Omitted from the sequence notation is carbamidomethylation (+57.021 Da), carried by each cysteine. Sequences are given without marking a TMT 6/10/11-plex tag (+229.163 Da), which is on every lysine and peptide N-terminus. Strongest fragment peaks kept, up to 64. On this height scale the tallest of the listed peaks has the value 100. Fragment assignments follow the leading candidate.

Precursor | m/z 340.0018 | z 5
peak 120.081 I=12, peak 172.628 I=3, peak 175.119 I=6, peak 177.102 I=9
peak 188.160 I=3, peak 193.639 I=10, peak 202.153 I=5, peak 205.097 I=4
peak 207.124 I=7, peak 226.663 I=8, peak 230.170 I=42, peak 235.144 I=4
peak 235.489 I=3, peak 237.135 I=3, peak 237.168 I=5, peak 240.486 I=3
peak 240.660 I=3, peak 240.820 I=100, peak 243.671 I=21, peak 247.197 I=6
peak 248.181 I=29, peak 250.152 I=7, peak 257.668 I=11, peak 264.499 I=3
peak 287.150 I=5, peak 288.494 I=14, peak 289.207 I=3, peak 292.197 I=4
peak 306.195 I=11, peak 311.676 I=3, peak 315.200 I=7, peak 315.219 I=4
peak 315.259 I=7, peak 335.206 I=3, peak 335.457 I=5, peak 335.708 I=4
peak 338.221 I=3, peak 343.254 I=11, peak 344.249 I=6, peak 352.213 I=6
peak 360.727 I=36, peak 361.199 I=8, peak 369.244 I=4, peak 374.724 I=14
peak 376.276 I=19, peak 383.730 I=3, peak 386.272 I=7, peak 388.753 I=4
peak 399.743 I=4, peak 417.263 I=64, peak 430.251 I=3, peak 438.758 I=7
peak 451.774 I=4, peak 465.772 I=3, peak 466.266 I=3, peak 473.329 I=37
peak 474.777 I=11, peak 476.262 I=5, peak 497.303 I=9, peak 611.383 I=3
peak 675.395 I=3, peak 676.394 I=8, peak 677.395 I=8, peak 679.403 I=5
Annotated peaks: 120.081 = imm(F) | 193.639 = b1^2 | 230.170 = tag ion | 237.168 = y2^2 | 250.152 = b4^3 | 257.668 = b2^2 | 288.494 = b5^3 | 306.195 = b3^2 | 315.219 = y3^2 | 361.199 = internal GFR | 374.724 = b4^2 | 376.276 = y1 | 386.272 = b1 | 388.753 = y4^2 | 417.263 = y5^2 | 466.266 = y6-NH3^2 | 473.329 = y2 | 474.777 = y6^2 | 497.303 = b2-NH3 | 611.383 = b3
Peptide: RQPHN[Deamidated]GFRPK
Confidence in the match: very strong, 99%
Other contenders: none
Mods: deamidation on N5
Chemical formula: C70[13C]8H124N22[15N]2O18
Theoretical neutral mass: 1694.9735 Da
Mass error: -0.5 ppm
Explained intensity: 44%
Organism: Homo sapiens
Measured neutral mass: 1694.973 Da
Order not fixed by the main ion series: none

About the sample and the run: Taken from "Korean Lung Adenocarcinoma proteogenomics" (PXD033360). The origin of the sample is Homo sapiens. The digesting enzyme was trypsin. Spectra were recorded on Q Exactive using HCD fragmentation.